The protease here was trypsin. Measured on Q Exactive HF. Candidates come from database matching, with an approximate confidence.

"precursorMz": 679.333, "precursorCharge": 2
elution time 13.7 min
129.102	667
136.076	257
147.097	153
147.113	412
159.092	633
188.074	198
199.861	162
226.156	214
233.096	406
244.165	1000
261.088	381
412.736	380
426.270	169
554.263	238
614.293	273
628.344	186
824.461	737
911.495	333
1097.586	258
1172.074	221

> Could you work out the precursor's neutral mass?
1356.651 Da = 2 × (m/z − 1.00728).

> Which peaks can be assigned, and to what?
- y1+, 147.113
- y5+, 628.344
- y7+, 824.461
- y7++, 412.736
- y8+, 911.495
- y9+, 1097.586
- b2+, 261.088
- y1-H2O+, 129.102
- a2+, 233.096
- Imm-W, 159.092

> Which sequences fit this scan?
* MEWSPVHKSEK [99%]

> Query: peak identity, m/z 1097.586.
The ion observed at m/z 1097.586 is y9+. It represents the last 9 residues (WSPVHKSEK), charge 1+.

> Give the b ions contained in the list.
b2.